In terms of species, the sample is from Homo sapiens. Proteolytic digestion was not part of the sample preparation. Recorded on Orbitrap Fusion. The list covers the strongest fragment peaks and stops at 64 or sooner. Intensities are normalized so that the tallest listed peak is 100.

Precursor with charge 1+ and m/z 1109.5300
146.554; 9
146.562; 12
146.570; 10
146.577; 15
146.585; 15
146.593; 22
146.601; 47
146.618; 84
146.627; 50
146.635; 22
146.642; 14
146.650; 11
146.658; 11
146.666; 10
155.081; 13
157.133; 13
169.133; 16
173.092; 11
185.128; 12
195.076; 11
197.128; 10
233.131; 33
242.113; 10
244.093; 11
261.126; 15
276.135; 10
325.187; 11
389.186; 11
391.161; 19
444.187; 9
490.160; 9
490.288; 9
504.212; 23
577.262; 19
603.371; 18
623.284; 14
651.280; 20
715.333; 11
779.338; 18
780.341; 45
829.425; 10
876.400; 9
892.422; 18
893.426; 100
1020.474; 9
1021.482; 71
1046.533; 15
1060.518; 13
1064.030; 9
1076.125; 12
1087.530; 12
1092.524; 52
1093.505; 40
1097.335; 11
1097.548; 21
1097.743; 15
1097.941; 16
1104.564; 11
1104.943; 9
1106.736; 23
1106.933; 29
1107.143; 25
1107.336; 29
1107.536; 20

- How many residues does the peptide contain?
  Its length is 9 residues.

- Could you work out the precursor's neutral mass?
  In daltons, 1108.523, from (m/z − 1.00728) × 1.

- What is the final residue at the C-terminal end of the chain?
  Alanine (A).

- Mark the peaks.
  261.126: b2
389.186: b3
504.212: b4
651.280: b5
779.338: b6
892.422: b7
1020.474: b8
197.128: b2-CH4SO
325.187: b3-CH4SO
233.131: a2
623.284: a5

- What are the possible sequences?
  M(ox)LQDFQIQA
P(correct): 99%

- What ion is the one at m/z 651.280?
  The annotation at m/z 651.280 is b5, which stands for the first 5 residues (MLQDF), charge 1+.

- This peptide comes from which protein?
  V-type proton ATPase subunit S1 (ATP6AP1, Q15904), residues 396 to 404.

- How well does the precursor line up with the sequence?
  The theoretical m/z is 1109.5296, which gives an error of +0.4 ppm.

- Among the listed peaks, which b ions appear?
  b2, b3, b4, b5, b6, b7 and b8.